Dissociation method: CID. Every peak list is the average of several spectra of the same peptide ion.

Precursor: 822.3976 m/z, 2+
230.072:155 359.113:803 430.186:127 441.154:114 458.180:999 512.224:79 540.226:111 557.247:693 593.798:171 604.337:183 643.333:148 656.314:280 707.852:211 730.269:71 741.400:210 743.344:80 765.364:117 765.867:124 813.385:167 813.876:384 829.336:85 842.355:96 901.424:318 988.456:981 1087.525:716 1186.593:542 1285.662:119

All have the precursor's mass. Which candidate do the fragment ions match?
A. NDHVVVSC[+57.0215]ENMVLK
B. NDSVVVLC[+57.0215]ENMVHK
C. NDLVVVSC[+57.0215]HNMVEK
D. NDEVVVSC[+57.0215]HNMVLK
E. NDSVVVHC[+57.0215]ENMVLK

D fits best.

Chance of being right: 0.99
Peak assignments:
230.072: b2
359.113: b3
430.186: a4
441.154: b4-NH3
458.180: b4
540.226: b5-NH3
557.247: b5
593.798: y10^2
604.337: y5
643.333: y11^2
656.314: b6
707.852: y12^2
741.400: y6
743.344: b7
765.364: y13^2
765.867: y13^2 iso1
813.385: parent-H2O^2
813.876: parent-NH3^2
901.424: y7
988.456: y8
1087.525: y9
1186.593: y10
1285.662: y11